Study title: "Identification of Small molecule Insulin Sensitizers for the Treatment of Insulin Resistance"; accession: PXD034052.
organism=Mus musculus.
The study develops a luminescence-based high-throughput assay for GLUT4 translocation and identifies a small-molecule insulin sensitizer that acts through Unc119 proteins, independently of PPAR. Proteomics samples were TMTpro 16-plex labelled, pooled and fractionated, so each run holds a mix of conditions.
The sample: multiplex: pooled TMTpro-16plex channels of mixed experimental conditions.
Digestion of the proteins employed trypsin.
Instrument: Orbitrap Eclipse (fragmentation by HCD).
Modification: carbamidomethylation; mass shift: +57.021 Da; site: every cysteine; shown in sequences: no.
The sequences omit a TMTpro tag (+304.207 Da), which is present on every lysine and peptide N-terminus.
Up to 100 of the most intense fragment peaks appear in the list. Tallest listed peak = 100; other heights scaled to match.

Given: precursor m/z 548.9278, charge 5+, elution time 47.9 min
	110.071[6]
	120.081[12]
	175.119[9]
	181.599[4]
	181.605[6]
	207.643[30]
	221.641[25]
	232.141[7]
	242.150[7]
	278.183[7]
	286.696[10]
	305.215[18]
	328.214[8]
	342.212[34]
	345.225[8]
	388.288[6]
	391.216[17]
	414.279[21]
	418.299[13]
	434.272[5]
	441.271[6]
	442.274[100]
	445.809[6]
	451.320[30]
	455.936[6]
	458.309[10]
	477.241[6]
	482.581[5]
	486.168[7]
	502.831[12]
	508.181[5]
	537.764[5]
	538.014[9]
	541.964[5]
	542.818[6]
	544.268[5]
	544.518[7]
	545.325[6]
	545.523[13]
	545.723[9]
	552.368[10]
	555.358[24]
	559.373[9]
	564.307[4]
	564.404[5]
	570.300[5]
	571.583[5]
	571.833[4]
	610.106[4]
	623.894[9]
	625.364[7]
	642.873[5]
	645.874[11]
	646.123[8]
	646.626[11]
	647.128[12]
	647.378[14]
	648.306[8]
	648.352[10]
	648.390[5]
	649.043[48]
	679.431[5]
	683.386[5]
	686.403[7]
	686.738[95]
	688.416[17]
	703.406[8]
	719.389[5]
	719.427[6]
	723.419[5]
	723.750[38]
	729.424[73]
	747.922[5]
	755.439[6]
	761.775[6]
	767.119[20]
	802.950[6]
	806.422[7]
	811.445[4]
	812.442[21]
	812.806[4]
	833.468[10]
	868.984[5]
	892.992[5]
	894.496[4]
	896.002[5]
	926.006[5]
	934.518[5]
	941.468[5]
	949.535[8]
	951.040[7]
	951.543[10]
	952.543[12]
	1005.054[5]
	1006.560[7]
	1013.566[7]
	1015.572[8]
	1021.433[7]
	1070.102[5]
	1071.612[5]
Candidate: HLQLAIRNDEELNKLLGR
Estimated confidence: almost certain
Modifications: only the fixed ones | Elemental formula: C108[13C]14H208N32[15N]4O34 | Calculated monoisotopic mass: 2739.6005 Da | Precursor mass error: +0.8 ppm | Backbone bonds with an ion: 15 of 17 | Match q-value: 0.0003 | Order not fixed by the main ion series: I6-R7, N8-D9
Peaks accounted for: imm(H) = 110.071 | y1 = 175.119 | b1^2 = 221.641 | y2 = 232.141 | int(LQ) = 242.150 | b2^2 = 278.183 | tag ion = 305.215 | b3^2 = 342.212 | y3 = 345.225 | a1 = 414.279 | b5^2 = 434.272 | b1 = 442.274 | y5^2 = 445.809 | b9^3 = 455.936 | y4 = 458.309 | y6^2 = 502.831 | b11^3 = 541.964 | precursor-H2O^5 = 545.325 | precursor-NH3^5 = 545.523 | precursor-NH3^5 13C = 545.723 | b2 = 555.358 | y7^2 = 559.373 | y8^2 = 623.894 | y13^3 = 625.364 | y14^3 = 649.043 | y15^3 = 686.738 | y9^2 = 688.416 | y16^3 = 729.424 | b10^2 = 747.922 | b14^3 = 761.775 | y17^3 = 767.119 | y11^2 = 802.950 | b11^2 = 812.442 | b12^2 = 868.984 | b13^2 = 926.006